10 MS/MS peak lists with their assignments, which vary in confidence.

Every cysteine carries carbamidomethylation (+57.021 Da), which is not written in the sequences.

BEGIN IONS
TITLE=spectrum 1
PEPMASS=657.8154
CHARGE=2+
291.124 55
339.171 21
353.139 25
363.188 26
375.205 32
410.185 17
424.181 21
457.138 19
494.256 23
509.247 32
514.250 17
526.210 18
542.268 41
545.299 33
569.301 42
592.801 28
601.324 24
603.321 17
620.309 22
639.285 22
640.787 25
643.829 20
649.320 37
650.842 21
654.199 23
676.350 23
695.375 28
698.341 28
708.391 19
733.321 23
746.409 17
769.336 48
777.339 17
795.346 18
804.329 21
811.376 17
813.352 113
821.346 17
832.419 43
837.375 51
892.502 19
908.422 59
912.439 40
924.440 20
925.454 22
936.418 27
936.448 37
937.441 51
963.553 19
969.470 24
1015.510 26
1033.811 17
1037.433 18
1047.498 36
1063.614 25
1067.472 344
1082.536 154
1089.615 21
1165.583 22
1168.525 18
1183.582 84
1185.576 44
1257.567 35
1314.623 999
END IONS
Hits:
1) MTGLVDEAIDTK with a sodium ion in place of a proton (+21.982 Da) (unlocalised) (90%)
Annotated peaks: 1314.623 [parent] | 1067.472 [b10] | 1082.536 [y10] | 813.352 [y7] | 1183.582 [y11] | 912.439 [y8] | 363.188 [y3] | 676.350 [y6] | 639.285 [b6] | 1165.583 [y11-H2O] | 1168.525 [b11] | 795.346 [y7-H2O] | 821.346 [b8-H2O]

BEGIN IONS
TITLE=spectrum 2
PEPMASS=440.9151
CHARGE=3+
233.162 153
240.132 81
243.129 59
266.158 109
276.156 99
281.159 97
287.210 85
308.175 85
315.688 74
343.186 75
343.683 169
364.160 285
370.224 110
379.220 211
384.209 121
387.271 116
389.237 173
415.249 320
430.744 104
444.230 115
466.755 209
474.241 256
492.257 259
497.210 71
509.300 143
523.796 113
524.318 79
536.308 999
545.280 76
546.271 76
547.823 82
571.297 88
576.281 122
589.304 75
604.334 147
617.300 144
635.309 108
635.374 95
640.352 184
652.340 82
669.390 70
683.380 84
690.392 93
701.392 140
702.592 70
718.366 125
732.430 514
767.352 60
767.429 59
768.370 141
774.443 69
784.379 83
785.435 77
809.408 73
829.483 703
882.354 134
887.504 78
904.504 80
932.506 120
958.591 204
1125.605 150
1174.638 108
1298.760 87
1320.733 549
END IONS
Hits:
1) (+26)-EAHKPPVFIEK (85%)
2) something else (15%)
Error: -0.2 ppm
Annotated peaks: 536.308 [y4] | 829.483 [y7] | 1320.733 [parent] | 732.430 [y6] | 415.249 [y7 2+] | 364.160 [b3] | 492.257 [b4] | 474.241 [b4-H2O] | 466.755 [b8 2+] | 389.237 [y3] | 343.683 [b6 2+] | 384.209 [b7-H2O 2+] | 932.506 [b8] | 1174.638 [b10] | 276.156 [y2] | 635.374 [y5] | 571.297 [b5-H2O] | 683.380 [PPVFIE internal] | 547.823 [y9 2+] | 904.504 [a8] | 785.435 [b7] | 589.304 [b5] | 767.429 [b7-H2O]

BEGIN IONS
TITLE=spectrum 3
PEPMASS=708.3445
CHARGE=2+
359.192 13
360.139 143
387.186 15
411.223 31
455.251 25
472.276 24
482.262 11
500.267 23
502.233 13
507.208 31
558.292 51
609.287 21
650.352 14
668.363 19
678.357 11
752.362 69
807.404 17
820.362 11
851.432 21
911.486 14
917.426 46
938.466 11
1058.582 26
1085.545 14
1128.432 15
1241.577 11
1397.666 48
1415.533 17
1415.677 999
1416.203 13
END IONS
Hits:
1) ASSIIDELFQDR + a sodium ion in place of a proton (+21.982 Da) (site open) (40%)
2) something else (60%)
Annotated peaks: 1415.677 [parent] | 472.276 [b5] | 609.287 [b6] | 807.404 [y6] | 359.192 [b4] | 678.357 [y5] | 1241.577 [b11]

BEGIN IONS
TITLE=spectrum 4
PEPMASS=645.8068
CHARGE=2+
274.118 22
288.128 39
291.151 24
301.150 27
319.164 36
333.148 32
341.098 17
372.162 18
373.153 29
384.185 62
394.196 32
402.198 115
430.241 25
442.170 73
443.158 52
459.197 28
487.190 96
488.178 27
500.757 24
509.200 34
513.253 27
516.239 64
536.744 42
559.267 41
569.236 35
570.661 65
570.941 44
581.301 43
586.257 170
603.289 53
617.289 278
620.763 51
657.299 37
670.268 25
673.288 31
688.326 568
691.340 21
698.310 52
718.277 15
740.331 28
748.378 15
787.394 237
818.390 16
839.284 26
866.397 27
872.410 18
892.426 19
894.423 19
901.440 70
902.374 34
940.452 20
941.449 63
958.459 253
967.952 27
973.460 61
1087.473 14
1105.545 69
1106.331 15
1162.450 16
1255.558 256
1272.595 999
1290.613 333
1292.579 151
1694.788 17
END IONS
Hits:
1) QGFGNVATNT(-h2o)DGK (50%)
2) QGFGNVATNTD(-h2o)GK (35%)
3) something else (15%)
Annotated peaks (top candidate): 688.326 [y7] | 1290.613 [parent] | 617.289 [y6] | 958.459 [y10] | 787.394 [y8] | 586.257 [b6-NH3] | 402.198 [y4] | 487.190 [b5-NH3] | 901.440 [y9] | 516.239 [y5] | 384.185 [y4-H2O] | 603.289 [b6] | 657.299 [b7-NH3] | 319.164 [y3] | 394.196 [y8 2+] | 373.153 [b4-NH3] | 301.150 [y3-H2O] | 940.452 [y10-H2O] | 372.162 [b4-H2O] | 1087.473 [b11]

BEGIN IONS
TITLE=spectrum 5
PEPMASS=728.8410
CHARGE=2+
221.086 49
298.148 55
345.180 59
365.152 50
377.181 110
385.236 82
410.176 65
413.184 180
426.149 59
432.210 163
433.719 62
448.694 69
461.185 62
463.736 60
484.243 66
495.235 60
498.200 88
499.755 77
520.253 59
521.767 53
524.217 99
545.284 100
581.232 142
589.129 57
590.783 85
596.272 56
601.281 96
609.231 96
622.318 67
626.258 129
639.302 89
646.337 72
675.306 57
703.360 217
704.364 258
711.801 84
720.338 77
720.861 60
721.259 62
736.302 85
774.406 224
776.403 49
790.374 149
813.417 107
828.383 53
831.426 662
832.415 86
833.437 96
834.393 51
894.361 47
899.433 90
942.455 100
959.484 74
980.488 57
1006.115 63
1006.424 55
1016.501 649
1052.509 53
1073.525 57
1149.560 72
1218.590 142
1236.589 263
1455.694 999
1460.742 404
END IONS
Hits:
1) GYGYGQGAGTLST(-h2o)DK (40%)
2) GYGYGQGAGTLSTD(-h2o)K (35%)
3) GYGYGQGAGTLS(-h2o)TDK (10%)
Annotated peaks (top candidate): 831.426 [y9] | 1016.501 [y11] | 1236.589 [y13] | 774.406 [y8] | 703.360 [y7] | 432.210 [y4] | 1218.590 [y13-H2O] | 626.258 [b6] | 813.417 [y9-H2O] | 545.284 [y5] | 942.455 [y10-NH3] | 609.231 [b6-NH3] | 498.200 [b5] | 736.302 [b8-H2O] | 499.755 [y11-H2O 2+] | 720.338 [parent-NH3 2+] | 959.484 [y10] | 646.337 [y6] | 345.180 [y3] | 894.361 [b10-H2O]

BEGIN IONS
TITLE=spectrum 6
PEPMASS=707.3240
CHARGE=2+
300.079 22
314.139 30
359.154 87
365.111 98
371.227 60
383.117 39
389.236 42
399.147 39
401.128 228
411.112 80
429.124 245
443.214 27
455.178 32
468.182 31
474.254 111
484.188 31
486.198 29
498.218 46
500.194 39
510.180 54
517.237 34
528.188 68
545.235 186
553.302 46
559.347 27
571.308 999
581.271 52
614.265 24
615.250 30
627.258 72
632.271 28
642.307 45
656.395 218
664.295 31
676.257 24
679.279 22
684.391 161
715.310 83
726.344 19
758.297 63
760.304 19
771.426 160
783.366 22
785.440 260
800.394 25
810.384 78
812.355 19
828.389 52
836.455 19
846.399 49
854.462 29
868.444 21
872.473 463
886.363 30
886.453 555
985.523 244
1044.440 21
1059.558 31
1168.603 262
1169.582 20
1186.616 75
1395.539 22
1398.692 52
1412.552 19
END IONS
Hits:
1) S(-h2o)DDEVDDPAVELK (30%)
2) SD(-h2o)DEVDDPAVELK (30%)
3) SDD(-h2o)EVDDPAVELK (20%)
4) SDDE(-h2o)VDDPAVELK (5%)
Annotated peaks (top candidate): 886.453 [y8] | 429.124 [b4] | 985.523 [y9] | 401.128 [a4] | 656.395 [y6] | 771.426 [y7] | 411.112 [b4-H2O] | 528.188 [b5] | 371.227 [y3-H2O] | 510.180 [b5-H2O] | 389.236 [y3] | 500.194 [a5] | 664.295 [y12-NH3 2+] | 559.347 [y5] | 300.079 [b3] | 868.444 [y8-H2O]

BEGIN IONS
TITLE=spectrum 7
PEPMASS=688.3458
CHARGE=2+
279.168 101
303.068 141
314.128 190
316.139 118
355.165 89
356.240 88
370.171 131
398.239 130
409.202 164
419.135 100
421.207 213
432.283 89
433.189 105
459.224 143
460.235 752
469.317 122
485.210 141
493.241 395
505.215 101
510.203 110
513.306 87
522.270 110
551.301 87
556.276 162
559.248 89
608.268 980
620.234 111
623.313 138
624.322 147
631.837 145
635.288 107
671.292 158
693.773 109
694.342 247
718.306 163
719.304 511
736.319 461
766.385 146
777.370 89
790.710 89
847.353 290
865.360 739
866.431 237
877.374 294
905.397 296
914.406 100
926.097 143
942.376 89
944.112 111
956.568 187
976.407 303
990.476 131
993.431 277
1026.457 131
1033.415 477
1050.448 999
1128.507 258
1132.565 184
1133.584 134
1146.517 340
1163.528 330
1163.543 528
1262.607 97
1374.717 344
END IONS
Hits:
1) IVLGQEQDS(-h2o)YGGK (85%)
2) something else (15%)
Error: -0.7 ppm
Annotated peaks: 1050.448 [y10] | 608.268 [y6] | 865.360 [y8] | 719.304 [y7-NH3] | 1033.415 [y10-NH3] | 736.319 [y7] | 493.241 [y5] | 1146.517 [y11-NH3] | 1163.528 [y11] | 976.407 [y9-NH3] | 847.353 [y8-H2O] | 993.431 [y9] | 866.431 [b8-NH3] | 718.306 [y7-H2O] | 398.239 [VLGQ internal] | 433.189 [y8 2+] | 1262.607 [y12]

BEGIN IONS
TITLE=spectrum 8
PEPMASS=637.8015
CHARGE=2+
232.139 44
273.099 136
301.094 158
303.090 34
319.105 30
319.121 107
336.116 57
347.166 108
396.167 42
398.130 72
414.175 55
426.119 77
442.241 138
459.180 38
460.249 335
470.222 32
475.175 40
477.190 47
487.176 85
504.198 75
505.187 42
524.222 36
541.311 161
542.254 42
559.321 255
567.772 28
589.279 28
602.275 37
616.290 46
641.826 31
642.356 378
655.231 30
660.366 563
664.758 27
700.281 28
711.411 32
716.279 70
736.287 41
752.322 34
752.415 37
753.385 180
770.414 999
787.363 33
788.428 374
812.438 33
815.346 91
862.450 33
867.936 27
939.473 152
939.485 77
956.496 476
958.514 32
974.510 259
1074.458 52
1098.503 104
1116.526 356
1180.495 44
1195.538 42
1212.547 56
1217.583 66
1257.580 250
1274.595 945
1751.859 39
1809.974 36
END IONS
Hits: unknown

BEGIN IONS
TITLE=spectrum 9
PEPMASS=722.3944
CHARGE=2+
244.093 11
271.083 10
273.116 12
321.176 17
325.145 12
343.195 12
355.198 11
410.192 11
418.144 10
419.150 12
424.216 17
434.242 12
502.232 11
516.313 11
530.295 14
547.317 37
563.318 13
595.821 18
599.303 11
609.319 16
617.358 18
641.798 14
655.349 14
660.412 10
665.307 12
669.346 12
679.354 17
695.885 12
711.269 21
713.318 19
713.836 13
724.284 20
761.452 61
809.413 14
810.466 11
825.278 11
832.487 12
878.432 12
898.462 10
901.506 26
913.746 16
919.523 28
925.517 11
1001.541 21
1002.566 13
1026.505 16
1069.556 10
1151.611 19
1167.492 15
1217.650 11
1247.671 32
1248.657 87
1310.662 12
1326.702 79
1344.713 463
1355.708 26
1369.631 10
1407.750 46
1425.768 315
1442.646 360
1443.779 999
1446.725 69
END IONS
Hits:
1) VPGTST(-h2o)SATLTGLTR (60%)
2) VPGTS(-h2o)TSATLTGLTR (20%)
3) VPGTSTS(-h2o)ATLTGLTR (10%)
Annotated peaks (top candidate): 1443.779 [parent] | 1344.713 [y14] | 1326.702 [y14-H2O] | 761.452 [y7] | 547.317 [y5] | 1247.671 [y13] | 919.523 [y9] | 901.506 [y9-H2O] | 595.821 [y12 2+] | 424.216 [b5-H2O] | 530.295 [y5-NH3] | 1002.566 [y10] | 832.487 [y8] | 355.198 [b4] | 660.412 [y6]

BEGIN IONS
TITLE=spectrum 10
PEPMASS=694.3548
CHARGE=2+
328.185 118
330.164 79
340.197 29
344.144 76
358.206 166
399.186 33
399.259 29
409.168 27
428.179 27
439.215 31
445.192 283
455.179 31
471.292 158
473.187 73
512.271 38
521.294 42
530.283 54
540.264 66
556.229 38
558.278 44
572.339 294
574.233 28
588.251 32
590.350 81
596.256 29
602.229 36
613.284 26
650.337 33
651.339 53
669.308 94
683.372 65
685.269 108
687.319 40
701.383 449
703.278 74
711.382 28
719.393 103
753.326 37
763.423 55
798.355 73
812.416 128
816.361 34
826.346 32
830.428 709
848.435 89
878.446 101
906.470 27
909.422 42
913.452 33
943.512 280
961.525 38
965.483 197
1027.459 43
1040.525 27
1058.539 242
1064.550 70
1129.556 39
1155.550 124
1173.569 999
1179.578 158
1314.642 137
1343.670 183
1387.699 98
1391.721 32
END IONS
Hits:
1) TIDDLEETLAS(-h2o)AK (85%)
2) something else (15%)
Error: +5.2 ppm
Annotated peaks: 1173.569 [y11] | 830.428 [y8] | 701.383 [y7] | 572.339 [y6] | 445.192 [b4] | 943.512 [y9] | 1058.539 [y10] | 358.206 [y4] | 471.292 [y5] | 812.416 [y8-H2O] | 1155.550 [y11-H2O] | 1387.699 [parent] | 669.308 [b6-H2O] | 330.164 [b3] | 344.144 [IDD internal] | 473.187 [DDLE internal] | 798.355 [b7-H2O] | 540.264 [b5-H2O] | 683.372 [y7-H2O] | 530.283 [a5] | 558.278 [b5] | 687.319 [b6] | 816.361 [b7] | 340.197 [y4-H2O] | 1040.525 [y10-H2O]

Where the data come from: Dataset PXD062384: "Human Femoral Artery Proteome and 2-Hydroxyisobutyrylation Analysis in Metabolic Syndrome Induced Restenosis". Species of origin: Homo sapiens. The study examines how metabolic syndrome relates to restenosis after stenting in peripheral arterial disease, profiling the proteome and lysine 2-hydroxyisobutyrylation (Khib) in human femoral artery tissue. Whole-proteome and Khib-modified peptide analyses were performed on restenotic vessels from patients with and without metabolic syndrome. The proteins had been digested by trypsin. The mass spectrometer was timsTOF Pro. Multiply charged fragments may be listed at their singly charged m/z, since the data were charge-deconvoluted.